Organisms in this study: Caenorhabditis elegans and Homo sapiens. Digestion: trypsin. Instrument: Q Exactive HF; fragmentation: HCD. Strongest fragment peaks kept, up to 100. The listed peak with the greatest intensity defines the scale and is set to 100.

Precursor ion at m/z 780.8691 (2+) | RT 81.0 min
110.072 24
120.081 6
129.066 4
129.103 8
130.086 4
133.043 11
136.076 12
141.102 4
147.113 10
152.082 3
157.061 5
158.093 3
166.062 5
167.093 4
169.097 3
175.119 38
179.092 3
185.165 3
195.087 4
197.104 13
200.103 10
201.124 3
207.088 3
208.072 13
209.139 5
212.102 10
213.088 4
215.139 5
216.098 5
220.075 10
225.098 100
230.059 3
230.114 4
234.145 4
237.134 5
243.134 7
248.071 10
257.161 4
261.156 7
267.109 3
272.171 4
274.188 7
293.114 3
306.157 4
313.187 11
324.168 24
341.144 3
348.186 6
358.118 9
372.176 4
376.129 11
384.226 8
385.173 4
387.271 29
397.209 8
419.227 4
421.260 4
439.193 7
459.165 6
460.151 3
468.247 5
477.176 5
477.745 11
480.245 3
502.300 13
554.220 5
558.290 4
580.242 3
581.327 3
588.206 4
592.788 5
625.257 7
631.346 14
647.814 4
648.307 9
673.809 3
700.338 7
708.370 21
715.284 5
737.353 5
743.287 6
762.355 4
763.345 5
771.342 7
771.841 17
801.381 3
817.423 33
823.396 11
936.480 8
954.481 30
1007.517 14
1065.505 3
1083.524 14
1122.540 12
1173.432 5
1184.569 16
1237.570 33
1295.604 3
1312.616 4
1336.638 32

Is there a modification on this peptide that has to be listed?
The answer is no.

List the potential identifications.
SHVDDAIDTGEFVR (prob. 0.99)

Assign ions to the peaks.
m/z 110.072: H immonium
m/z 120.081: F immonium
m/z 158.093: y1-NH3
m/z 175.119: y1
m/z 197.104: a2
m/z 207.088: b2-H2O
m/z 209.139: internal-HV-CO
m/z 225.098: b2
m/z 237.134: internal-HV
m/z 257.161: y2-NH3
m/z 274.188: y2
m/z 306.157: b3-H2O
m/z 324.168: b3
m/z 421.260: y3
m/z 439.193: b4
m/z 554.220: b5
m/z 625.257: b6
m/z 708.370: y6
m/z 737.353: y13 2+
m/z 823.396: y7
m/z 936.480: y8
m/z 1007.517: y9
m/z 1122.540: y10
m/z 1237.570: y11
m/z 1336.638: y12
Likely interfering peptide: C(cam)SQTEHWEDLVR, charge 2, m/z 780.35; its peaks: b2 248.071, b3 376.129, y3 387.271, b4 477.176, y4 502.300, y5 631.346, y6 817.423, y7 954.481, y8 1083.524, b9 1173.432, y9 1184.569